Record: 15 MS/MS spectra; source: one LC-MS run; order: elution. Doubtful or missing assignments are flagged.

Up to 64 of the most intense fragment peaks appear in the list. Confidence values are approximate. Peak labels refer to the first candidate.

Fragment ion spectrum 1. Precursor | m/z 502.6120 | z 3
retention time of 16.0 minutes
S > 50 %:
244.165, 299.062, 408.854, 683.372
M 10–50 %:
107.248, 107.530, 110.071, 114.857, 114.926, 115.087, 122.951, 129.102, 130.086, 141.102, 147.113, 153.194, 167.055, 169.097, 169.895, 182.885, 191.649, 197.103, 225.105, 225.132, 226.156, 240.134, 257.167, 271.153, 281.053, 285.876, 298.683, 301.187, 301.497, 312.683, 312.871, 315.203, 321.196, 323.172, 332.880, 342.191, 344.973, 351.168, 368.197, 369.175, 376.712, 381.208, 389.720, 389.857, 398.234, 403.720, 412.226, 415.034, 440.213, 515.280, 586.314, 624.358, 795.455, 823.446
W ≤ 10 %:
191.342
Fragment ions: 147.113 y1 +K; 244.165 y2 +P; 315.203 y3 +A; 515.280 y5 +AE; 586.314 y6 +A; 683.372 y7 +P; 342.191 y7^2; 271.153 b2 +(+57.02)-GR; 624.358 b5 +KPQ; 312.683 b5^2; 376.712 b6^2 +Q; 823.446 b7 +A; 412.226 b7^2; 129.102 y1-18; 130.086 y1-17; 226.156 y2-18; 368.197 b6-17^2; 403.720 b7-17^2; 795.455 a7; 240.134 APA internal; 369.175 PAAE internal; 440.213 PAAEA internal
Best hit: (+57.02)-GRKPQQAPAAEAPK
How sure: tentative
Close rivals: GRK(+57.02)PQQAPAAEAPK, doubtful

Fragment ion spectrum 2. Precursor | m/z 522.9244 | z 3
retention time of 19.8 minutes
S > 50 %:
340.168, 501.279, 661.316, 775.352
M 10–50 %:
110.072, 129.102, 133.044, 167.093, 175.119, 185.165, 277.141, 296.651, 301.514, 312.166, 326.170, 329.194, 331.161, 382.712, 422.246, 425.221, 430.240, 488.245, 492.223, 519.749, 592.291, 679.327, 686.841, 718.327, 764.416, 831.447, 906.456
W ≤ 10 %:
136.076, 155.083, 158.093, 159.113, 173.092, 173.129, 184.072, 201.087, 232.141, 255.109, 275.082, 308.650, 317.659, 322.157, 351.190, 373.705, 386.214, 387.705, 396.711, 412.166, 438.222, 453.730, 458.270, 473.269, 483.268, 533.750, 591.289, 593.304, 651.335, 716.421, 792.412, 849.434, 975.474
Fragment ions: 175.119 y1 +R; 232.141 y2 +G; 329.194 y3 +P; 430.240 y4 +T; 501.279 y5 +A; 661.316 y6 +C(+57.02); 331.161 y6^2; 718.327 y7 +G; 775.352 y8 +G; 975.474 y10 +SI; 488.245 y10^2; 686.841 y14^2; 351.190 b2 +(+57.02)-HR; 438.222 b3 +S; 592.291 b5 +PG; 296.651 b5^2; 679.327 b6 +S; 340.168 b6^2; 792.412 b7 +I; 396.711 b7^2; 849.434 b8 +G; 425.221 b8^2; 906.456 b9 +G; 453.730 b9^2; 533.750 b10^2 +C(+57.02); 158.093 y1-17; 312.166 y3-17; 483.268 y5-18; 322.157 y6-18^2; 387.705 b7-18^2; 167.093 a1; 651.335 a6; 764.416 a7; 155.083 PG internal; 173.092 AT internal; 275.082 GGC(+57.02) internal; 110.072 imm(H); 133.044 imm(C(cam))
Best hit: (+57.02)-HRSPGSIGGC(+57.02)ATPGR
How sure: fairly confident
Intensity explained: 74%; Backbone bonds with an ion: 13 of 14; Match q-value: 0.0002; From protein: Large ribosomal subunit protein uL3 (rplC, A0ABY6IA71); Residues the ladder does not order: P4-G5

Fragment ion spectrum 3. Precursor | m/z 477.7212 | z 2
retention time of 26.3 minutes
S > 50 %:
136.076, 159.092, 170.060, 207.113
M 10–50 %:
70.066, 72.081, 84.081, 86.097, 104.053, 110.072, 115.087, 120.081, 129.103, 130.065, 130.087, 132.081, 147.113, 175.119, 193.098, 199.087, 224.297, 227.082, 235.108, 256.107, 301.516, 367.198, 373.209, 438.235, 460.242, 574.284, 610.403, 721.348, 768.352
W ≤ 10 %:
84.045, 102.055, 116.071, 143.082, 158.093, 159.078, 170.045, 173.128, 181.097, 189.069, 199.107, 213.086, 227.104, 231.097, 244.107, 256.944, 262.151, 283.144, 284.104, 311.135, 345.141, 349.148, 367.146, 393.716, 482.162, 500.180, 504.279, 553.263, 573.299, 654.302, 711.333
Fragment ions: none made
Best hit: unassigned

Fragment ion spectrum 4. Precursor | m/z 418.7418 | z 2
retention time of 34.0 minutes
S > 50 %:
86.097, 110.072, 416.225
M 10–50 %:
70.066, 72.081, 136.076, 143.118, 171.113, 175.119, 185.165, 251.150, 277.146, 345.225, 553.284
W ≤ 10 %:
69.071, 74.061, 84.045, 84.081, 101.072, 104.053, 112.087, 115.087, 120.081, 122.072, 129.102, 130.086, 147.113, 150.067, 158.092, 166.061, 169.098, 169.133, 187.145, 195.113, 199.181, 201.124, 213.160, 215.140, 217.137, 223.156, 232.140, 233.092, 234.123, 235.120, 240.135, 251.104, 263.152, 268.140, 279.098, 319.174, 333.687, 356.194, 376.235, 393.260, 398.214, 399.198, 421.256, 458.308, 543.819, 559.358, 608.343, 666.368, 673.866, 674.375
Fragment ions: 175.119 y1 +R; 232.140 y2 +G; 319.174 y3 +S; 416.225 y4 +P; 553.284 y5 +H; 277.146 y5^2; 666.368 y6 +L; 333.687 y6^2; 171.113 b2 +GL; 421.256 b4 +LH; 158.092 y1-17; 398.214 y4-18; 399.198 y4-17; 268.140 y5-18^2; 143.118 a2; 393.260 a4; 223.156 LH-28 internal; 235.120 HP internal; 251.150 LH internal; 70.066 imm(P); 86.097 imm(L/I); 110.072 imm(H); 112.087 imm(R-17)
Best hit: GLLHPSGR
How sure: confident
Intensity explained: 64%; Backbone bonds with an ion: 6 of 7; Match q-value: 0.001; Residues the ladder does not order: G1-L2

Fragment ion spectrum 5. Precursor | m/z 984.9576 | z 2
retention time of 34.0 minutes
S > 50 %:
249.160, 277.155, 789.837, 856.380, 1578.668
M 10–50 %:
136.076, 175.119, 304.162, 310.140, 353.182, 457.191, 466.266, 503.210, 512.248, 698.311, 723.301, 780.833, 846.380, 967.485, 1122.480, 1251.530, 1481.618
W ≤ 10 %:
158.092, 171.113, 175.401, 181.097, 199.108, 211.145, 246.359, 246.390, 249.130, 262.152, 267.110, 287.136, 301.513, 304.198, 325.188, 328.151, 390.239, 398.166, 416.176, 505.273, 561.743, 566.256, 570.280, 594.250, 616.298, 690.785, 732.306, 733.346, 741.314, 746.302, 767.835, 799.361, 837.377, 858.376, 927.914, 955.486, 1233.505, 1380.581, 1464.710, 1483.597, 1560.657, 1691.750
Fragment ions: 175.119 y1 +R; 262.152 y2 +S; 512.248 y4 +SY; 698.311 y6 +GE; 799.361 y7 +T; 856.380 y8 +G; 1122.480 y10 +HE; 561.743 y10^2; 1251.530 y11 +E; 1380.581 y12 +E; 690.785 y12^2; 1481.618 y13 +T; 741.314 y13^2; 1578.668 y14 +P; 789.837 y14^2; 1691.750 y15 +L; 846.380 y15^2; 927.914 y16^2 +Y; 277.155 b2 +IY; 390.239 b3 +L; 158.092 y1-17; 1233.505 y11-18; 732.306 y13-18^2; 1560.657 y14-18; 780.833 y14-18^2; 837.377 y15-18^2; 249.160 a2; 171.113 PT-28 internal; 181.097 PT-18 internal; 199.108 PT internal; 211.145 LP internal; 267.110 EH internal; 310.140 PTE-18 internal; 328.151 PTE internal; 457.191 PTEE internal; 594.250 PTEEH internal; 136.076 imm(Y)
Best hit: IYLPTEEHEGTGESYSR with an M+1 precursor
How sure: fairly confident
Intensity explained: 79%; Backbone bonds with an ion: 13 of 16; Residues the ladder does not order: H8-E9, G12-E13, S14-Y15

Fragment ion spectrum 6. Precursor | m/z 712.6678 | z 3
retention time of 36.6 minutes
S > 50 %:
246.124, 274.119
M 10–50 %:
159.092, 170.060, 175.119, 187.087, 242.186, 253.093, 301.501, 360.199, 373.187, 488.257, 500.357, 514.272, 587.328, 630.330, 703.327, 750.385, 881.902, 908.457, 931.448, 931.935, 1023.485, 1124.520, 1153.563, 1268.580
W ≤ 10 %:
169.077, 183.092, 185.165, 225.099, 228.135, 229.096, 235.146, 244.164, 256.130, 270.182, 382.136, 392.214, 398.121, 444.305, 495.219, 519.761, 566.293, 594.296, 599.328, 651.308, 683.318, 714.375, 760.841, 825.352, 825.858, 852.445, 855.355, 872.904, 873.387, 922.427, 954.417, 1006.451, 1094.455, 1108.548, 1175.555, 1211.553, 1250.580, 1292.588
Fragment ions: 175.119 y1 +R; 360.199 y3 +GQ; 488.257 y4 +Q; 587.328 y5 +V; 750.385 y6 +Y; 908.457 y8 +GT; 1023.485 y9 +N(+0.98); 1124.520 y10 +T; 1211.553 y11 +S; 1268.580 y12 +G; 703.327 y13^2 +H; 760.841 y14^2 +D; 825.352 y15^2 +E; 881.902 y16^2 +I; 683.318 y18^3 +WV; 274.119 b2 +SW; 373.187 b3 +V; 1006.451 y9-17; 1250.580 y12-18; 872.904 y16-18^2; 873.387 y16-17^2; 922.427 y17-18^2; 246.124 a2; 225.099 DH-28 internal; 228.135 VQ internal; 253.093 DH internal; 382.136 EDH internal; 495.219 IEDH internal; 159.092 imm(W); 825.858 y15^2+i
Best hit: SWVIEDHGSTN(+0.98)GTYVQGQR with an M+1 precursor
How sure: fairly confident
Intensity explained: 65%; Backbone bonds with an ion: 16 of 18; From protein: FHA domain-containing protein (OGH68_07845, A0ABY6I339); Residues the ladder does not order: G12-T13, G17-Q18

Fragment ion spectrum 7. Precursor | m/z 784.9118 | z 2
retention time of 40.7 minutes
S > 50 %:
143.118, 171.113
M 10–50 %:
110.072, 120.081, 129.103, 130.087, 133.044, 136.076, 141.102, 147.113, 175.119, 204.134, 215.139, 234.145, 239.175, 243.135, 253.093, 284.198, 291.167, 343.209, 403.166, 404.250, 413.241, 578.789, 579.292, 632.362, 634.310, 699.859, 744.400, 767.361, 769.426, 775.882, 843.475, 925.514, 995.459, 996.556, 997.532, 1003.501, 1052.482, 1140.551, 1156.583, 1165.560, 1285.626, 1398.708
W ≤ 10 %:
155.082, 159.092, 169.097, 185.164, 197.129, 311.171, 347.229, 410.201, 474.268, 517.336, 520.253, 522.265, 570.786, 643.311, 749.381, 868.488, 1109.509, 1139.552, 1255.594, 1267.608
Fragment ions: none made
Best hit: unassigned

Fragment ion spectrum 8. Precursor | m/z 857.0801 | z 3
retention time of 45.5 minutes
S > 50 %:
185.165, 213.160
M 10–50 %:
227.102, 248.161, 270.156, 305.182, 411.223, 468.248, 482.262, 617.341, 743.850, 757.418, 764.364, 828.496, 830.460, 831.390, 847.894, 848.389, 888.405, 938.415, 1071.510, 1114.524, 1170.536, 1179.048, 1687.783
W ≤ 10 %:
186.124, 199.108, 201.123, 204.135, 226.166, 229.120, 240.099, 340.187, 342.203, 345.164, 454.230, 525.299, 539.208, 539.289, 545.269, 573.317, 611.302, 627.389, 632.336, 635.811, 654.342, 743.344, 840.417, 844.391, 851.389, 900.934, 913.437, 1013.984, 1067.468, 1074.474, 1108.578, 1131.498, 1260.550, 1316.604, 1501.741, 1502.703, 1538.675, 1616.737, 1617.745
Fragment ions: 248.161 y2 +TK; 411.223 y3 +Y; 482.262 y4 +A; 611.302 y5 +E; 831.390 y7 +GY; 1074.474 y9 +NE; 1316.604 y11 +LE; 1616.737 y13 +DK(+57.02); 1687.783 y14 +A; 844.391 y14^2; 900.934 y15^2 +L; 1013.984 y17^2 +PE; 1114.524 y20^2 +SGG; 1179.048 y21^2 +E; 213.160 b2 +IV; 342.203 b3 +E; 1170.536 y21-17^2; 468.248 b5-18; 1071.510 b20-17^2; 185.165 a2; 199.108 PE-28 internal; 201.123 VE-28 internal; 227.102 PE internal; 229.120 VE internal; 340.187 PEL internal; 1617.745 y13+i
Best hit: IVESGGPELADK(+57.02)LENEGYEAYTK
How sure: doubtful
Close rivals: IVESGGPELADKLENEGYEAYTK(+57.02), doubtful

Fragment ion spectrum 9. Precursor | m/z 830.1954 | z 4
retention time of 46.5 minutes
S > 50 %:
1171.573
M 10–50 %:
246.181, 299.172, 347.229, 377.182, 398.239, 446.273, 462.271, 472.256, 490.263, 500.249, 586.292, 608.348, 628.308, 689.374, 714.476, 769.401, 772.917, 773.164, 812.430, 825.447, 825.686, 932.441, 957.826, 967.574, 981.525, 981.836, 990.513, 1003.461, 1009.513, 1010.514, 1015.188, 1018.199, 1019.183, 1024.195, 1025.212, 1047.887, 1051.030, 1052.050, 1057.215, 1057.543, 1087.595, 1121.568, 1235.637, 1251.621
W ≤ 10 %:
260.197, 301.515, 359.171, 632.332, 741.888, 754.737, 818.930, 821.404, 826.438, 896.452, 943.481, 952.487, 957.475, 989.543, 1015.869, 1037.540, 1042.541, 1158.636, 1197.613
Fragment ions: 246.181 y2 +VK; 347.229 y3 +T; 608.348 y11^2; 632.332 y17^3; 500.249 b4; 628.308 b5 +Q; 952.487 b8 +PLN; 1009.513 b9 +G; 1251.621 b11 +LE; 1051.030 b19^2; 957.475 b26^3; 990.513 b27^3 +V; 1024.195 b28^3 +T; 1057.215 b29^3 +V; 821.404 b7-17; 1042.541 b19-17^2; 825.447 p-17^4; 398.239 LNGL internal; 1010.514 b9+i; 1057.543 b29^3+i
Best hit: IDRDQPLNGLELGERPAPEARPGWTTVTVK with an M+2 precursor
How sure: fairly confident
Intensity explained: 35%; Backbone bonds with an ion: 11 of 29; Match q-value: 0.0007; From protein: Zinc-binding dehydrogenase (OGH68_24640, A0ABY6IEG9); Residues the ladder does not order: I1-D4, P6-N8, L10-E11, L12-G13, E14-E19, A20-T26

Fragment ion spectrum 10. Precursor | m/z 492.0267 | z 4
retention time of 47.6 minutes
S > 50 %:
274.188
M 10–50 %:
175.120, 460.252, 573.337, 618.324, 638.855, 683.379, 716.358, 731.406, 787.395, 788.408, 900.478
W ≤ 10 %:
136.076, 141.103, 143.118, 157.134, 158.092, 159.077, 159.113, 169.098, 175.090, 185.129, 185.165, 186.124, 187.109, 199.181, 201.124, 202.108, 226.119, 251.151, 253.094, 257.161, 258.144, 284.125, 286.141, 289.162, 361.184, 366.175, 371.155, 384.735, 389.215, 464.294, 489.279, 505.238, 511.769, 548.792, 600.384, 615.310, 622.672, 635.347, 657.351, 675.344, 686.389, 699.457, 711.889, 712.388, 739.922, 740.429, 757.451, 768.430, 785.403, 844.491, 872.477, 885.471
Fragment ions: 175.120 y1 +R; 361.184 y3 +AD; 489.279 y4 +K; 618.324 y5 +E; 731.406 y6 +L; 844.491 y7 +L; 548.792 y9^2 +DH; 683.379 y12^2 +GVI; 739.922 y13^2 +L; 622.672 y16^3 +SDK(+57.02); 187.109 b2 +VS; 158.092 y1-17; 169.098 b2-18; 284.125 b3-18; 159.113 a2; 740.429 y13^2+i
Best hit: VSDK(+57.02)LGVIDHLLEKADR
How sure: tentative
Close rivals: (+57.02)-VSDKLGVIDHLLEKADR, doubtful

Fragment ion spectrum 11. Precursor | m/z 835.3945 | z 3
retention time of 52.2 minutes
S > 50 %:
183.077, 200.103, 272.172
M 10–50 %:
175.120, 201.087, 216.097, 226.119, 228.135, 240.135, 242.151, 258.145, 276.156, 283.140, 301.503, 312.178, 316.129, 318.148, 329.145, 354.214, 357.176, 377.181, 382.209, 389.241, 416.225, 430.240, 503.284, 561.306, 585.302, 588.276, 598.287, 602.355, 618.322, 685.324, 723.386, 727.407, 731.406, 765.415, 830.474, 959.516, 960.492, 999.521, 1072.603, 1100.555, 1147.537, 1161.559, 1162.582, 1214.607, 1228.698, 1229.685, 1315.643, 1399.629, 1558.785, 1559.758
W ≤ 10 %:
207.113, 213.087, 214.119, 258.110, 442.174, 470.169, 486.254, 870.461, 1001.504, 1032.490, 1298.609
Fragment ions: 276.156 y2 +EK; 389.241 y3 +L; 503.284 y4 +N; 602.355 y5 +V; 765.415 y6 +Y; 999.521 y8 +YA; 1100.555 y9 +T; 1214.607 y10 +N; 1315.643 y11 +T; 1001.504 y16^2; 200.103 b2 +AQ; 329.145 b3 +E; 258.145 y2-18; 486.254 y4-17; 1298.609 y11-17; 183.077 b2-17; 357.176 NLE internal; 377.181 YVN internal
Best hit: AQEGDWEKGWTNTYAYVNLEK with an M+2 precursor
How sure: confident
Intensity explained: 36%; Backbone bonds with an ion: 12 of 20; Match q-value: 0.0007; Residues the ladder does not order: A1-Q2, G4-D5, W6-W10, Y14-A15, E20-K21

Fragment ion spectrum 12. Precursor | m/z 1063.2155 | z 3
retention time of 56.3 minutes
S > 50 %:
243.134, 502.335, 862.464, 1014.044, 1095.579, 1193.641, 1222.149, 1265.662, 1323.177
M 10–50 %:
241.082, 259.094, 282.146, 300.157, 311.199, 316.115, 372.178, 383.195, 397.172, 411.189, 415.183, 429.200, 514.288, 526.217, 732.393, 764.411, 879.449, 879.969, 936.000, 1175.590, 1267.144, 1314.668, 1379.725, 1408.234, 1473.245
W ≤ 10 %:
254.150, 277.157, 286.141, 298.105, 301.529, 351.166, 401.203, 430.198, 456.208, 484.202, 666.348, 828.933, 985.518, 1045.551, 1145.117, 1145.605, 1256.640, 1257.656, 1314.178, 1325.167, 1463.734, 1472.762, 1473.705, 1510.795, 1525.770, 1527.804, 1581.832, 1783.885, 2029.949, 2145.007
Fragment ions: 502.335 y4; 862.464 y8; 1175.590 y11 +PTD; 666.348 y12^2 +R; 1527.804 y14 +PV; 764.411 y14^2; 828.933 y15^2 +E; 879.449 y16^2 +T; 936.000 y17^2 +I; 985.518 y18^2 +V; 1014.044 y19^2 +G; 1095.579 y20^2 +Y; 1145.117 y21^2 +V; 1193.641 y22^2 +P; 1222.149 y23^2 +G; 1265.662 y24^2 +S; 1323.177 y25^2 +D; 1379.725 y26^2 +L; 1408.234 y27^2 +G; 1472.762 y28^2 +E; 243.134 b2 +IE; 372.178 b3 +E; 429.200 b4 +G; 1314.668 y12-17; 1510.795 y14-17; 1256.640 y24-18^2; 1314.178 y25-18^2; 1463.734 y28-18^2; 411.189 b4-18; 401.203 a4; 241.082 EE-18 internal; 254.150 GPV internal; 259.094 EE internal; 282.146 EGL-18 internal; 286.141 GLD internal; 298.105 EEG-18 internal; 300.157 EGL internal; 316.115 EEG internal; 415.183 EGLD internal
Best hit: IEEGLDSGPVYGVITEPVRPTDTSGDLLTR with an M+1 precursor
How sure: confident
Intensity explained: 81%; Backbone bonds with an ion: 19 of 29; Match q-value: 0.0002; From protein: Methionyl-tRNA formyltransferase (fmt, A0ABY6I254); Residues the ladder does not order: I1-E2, P17-V18, P20-D22, T23-D26, L27-R30

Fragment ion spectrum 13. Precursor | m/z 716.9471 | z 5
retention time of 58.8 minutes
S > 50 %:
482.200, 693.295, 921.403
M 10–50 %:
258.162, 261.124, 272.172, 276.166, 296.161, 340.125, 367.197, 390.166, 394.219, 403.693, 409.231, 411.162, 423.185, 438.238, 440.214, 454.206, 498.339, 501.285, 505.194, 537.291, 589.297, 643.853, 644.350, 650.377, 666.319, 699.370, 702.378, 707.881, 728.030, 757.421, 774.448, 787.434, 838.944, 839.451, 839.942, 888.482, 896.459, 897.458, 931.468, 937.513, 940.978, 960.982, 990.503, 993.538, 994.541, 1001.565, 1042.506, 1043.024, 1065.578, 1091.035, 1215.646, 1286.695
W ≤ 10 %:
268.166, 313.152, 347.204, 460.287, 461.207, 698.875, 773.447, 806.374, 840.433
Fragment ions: 272.172 y2 +PR; 409.231 y3 +H; 537.291 y4 +Q; 650.377 y5 +L; 787.434 y6 +H; 394.219 y6^2; 888.482 y7 +T; 1001.565 y8 +L; 501.285 y8^2; 1215.646 y10 +DV; 1286.695 y11 +A; 643.853 y11^2; 707.881 y12^2 +Q; 757.421 y13^2 +V; 838.944 y14^2 +Y; 896.459 y15^2 +D; 960.982 y16^2 +E; 1042.506 y17^2 +Y; 1091.035 y18^2 +P; 340.125 b3 +SHD; 411.162 b4 +A; 482.200 b5 +A; 693.295 b7 +PN; 806.374 b8 +L; 403.693 b8^2; 921.403 b9 +D; 461.207 b9^2; 698.875 y12-18^2; 699.370 y12-17^2; 454.206 a5; 261.124 PY internal; 390.166 PYE internal; 440.214 PNLD internal; 505.194 PYED internal; 644.350 y11^2+i; 839.451 y14^2+i
Best hit: SHDAAPNLDFAGTTPYEDYVQADVLTHLQHPR with an M+2 precursor
How sure: confident
Intensity explained: 62%; Backbone bonds with an ion: 22 of 31; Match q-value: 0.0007; From protein: Tryptophan 2,3-dioxygenase (kynA, A0ABY6I8Y1); Residues the ladder does not order: S1-D3, P6-N7, F10-T14, D23-V24, P31-R32

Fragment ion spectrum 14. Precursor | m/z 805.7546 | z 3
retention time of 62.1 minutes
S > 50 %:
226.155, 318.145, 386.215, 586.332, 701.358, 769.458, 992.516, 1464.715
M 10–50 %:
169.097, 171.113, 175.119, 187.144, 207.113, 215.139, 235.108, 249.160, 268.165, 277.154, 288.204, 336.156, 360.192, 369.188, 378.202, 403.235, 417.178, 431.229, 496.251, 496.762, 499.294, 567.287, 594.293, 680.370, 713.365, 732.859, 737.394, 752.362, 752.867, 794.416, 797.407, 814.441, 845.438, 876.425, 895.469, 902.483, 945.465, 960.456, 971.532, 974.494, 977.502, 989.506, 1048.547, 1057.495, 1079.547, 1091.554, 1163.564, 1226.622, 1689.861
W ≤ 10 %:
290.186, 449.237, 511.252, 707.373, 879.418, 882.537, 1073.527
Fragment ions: 175.119 y1 +R; 386.215 y4 +PGG; 499.294 y5 +L; 586.332 y6 +S; 701.358 y7 +D; 814.441 y8 +L; 977.502 y9 +Y; 1048.547 y10 +A; 1163.564 y11 +D; 1464.715 y14 +PGF; 732.859 y14^2; 1689.861 y16 +PK; 845.438 y16^2; 235.108 b2 +YA; 336.156 b3 +T; 449.237 b4 +L; 369.188 y4-17; 797.407 y8-17; 974.494 y18-18^2; 318.145 b3-18; 431.229 b4-18; 594.293 b5-18; 707.373 b6-18; 207.113 a2; 187.144 TL-28 internal; 215.139 TL internal; 226.155 PK internal; 249.160 LY-28 internal; 268.165 LPG internal; 277.154 LY internal; 360.192 TLY-18 internal; 378.202 TLY internal; 417.178 PGFD internal
Best hit: YATLYLPKPGFDAYLDSLPGGR with an M+1 precursor
How sure: confident
Intensity explained: 61%; Backbone bonds with an ion: 14 of 21; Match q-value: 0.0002; Residues the ladder does not order: Y1-A2, Y5-L6, P7-K8, P9-F11, P19-G21

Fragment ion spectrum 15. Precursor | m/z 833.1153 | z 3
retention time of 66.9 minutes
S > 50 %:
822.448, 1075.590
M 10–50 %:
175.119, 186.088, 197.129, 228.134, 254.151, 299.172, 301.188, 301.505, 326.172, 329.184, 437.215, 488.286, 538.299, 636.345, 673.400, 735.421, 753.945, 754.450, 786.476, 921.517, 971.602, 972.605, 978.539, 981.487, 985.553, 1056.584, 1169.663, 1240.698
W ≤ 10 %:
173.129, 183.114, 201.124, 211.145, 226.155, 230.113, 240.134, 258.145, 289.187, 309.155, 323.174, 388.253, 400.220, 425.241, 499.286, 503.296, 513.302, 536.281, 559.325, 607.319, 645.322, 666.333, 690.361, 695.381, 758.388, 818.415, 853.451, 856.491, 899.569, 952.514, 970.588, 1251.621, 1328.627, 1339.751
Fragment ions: 175.119 y1 +R; 636.345 y5; 735.421 y6 +V; 822.448 y7 +S; 921.517 y8 +V; 978.539 y9 +G; 1075.590 y10 +P; 538.299 y10^2; 228.134 b3 +AGV; 488.286 b5 +FL; 559.325 b6 +A; 254.151 VPG internal; 326.172 PVE internal; 425.241 PVEV internal
Best hit: AGVFLAM(+15.99)QYPVEVPGVSVSNFLR with an M+1 precursor
How sure: fairly confident
Intensity explained: 41%; Backbone bonds with an ion: 10 of 22; Residues the ladder does not order: A1-V3, F4-L5, M7-V13, S19-L22

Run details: Origin (species): Streptomyces peucetius subsp. caesius. Protein digestion was performed with trypsin. Instrument: Q Exactive HF, HCD.